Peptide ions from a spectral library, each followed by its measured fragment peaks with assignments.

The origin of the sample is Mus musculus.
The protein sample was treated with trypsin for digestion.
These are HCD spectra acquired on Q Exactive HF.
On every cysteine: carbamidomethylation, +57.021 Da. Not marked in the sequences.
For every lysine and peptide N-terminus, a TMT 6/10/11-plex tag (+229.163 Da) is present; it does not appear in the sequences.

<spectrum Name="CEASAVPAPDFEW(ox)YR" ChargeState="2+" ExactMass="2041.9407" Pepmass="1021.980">
<data>
<Peak mass="120.081" int="7" annotation="imm. F"/>
<Peak mass="134.993" int="7"/>
<Peak mass="136.076" int="15" annotation="imm. Y"/>
<Peak mass="158.092" int="15" annotation="y1-NH3"/>
<Peak mass="169.097" int="13" annotation="internal PA"/>
<Peak mass="175.087" int="32"/>
<Peak mass="175.119" int="37" annotation="y1"/>
<Peak mass="188.160" int="7"/>
<Peak mass="213.087" int="33" annotation="internal PD"/>
<Peak mass="213.313" int="100"/>
<Peak mass="230.170" int="82" annotation="whole tag"/>
<Peak mass="230.176" int="7"/>
<Peak mass="248.181" int="42"/>
<Peak mass="301.420" int="12"/>
<Peak mass="301.431" int="20"/>
<Peak mass="321.156" int="17" annotation="y2-NH3"/>
<Peak mass="332.161" int="8"/>
<Peak mass="338.150" int="7"/>
<Peak mass="338.182" int="7" annotation="y2"/>
<Peak mass="360.155" int="16" annotation="internal PDF"/>
<Peak mass="362.206" int="24" annotation="a1"/>
<Peak mass="390.200" int="29" annotation="b1"/>
<Peak mass="461.203" int="6"/>
<Peak mass="489.198" int="14" annotation="internal PDFE"/>
<Peak mass="491.249" int="16" annotation="a2"/>
<Peak mass="505.220" int="22"/>
<Peak mass="519.245" int="33" annotation="b2"/>
<Peak mass="540.257" int="19" annotation="y3"/>
<Peak mass="562.286" int="15" annotation="a3"/>
<Peak mass="590.281" int="28" annotation="b3"/>
<Peak mass="659.301" int="7" annotation="b4-H2O"/>
<Peak mass="677.313" int="69" annotation="b4"/>
<Peak mass="691.273" int="6" annotation="internal PDFEW(ox)"/>
<Peak mass="720.354" int="21" annotation="a5"/>
<Peak mass="730.338" int="7" annotation="b5-H2O"/>
<Peak mass="748.350" int="67" annotation="b5"/>
<Peak mass="816.367" int="61" annotation="y5"/>
<Peak mass="819.420" int="12" annotation="a6"/>
<Peak mass="847.419" int="37" annotation="b6"/>
<Peak mass="1196.538" int="24" annotation="y9"/>
</data>
</spectrum>
Chance of being right: 0.90